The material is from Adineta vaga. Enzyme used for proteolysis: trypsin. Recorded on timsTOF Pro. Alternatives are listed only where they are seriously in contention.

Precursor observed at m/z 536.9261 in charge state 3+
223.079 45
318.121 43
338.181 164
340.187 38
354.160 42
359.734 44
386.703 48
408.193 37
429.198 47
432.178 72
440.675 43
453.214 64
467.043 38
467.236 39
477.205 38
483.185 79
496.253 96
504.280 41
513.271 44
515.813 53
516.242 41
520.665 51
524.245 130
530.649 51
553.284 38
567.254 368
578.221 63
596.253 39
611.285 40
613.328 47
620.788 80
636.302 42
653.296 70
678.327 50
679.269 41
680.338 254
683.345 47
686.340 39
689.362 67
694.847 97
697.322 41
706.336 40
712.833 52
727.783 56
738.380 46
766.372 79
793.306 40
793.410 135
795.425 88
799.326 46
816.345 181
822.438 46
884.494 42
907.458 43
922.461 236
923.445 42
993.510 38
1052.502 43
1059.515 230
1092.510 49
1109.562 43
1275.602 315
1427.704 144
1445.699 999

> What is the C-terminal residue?
Arginine, i.e. R.

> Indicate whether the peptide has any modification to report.
Negative.

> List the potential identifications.
  YGLSEHELLNDYR	0.99

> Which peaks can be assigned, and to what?
338.181	y2
453.214	y3
483.185	int(SEHE)
567.254	y4
636.302	b11²⁺
680.338	y5
686.340	y11-NH3²⁺
694.847	y11²⁺
793.410	y6
816.345	b7
922.461	y7
1059.515	y8
1275.602	y10
1427.704	y12-H2O
1445.699	y12

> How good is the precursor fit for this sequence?
theoretical_mz=536.9266; error=-0.9 ppm.

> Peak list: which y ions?
y2, y3, y4, y5, y6, y7, y8, y10, y11 and y12.

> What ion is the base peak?
m/z 1445.699 = y12; the last 12 residues (GLSEHELLNDYR), charge 1+.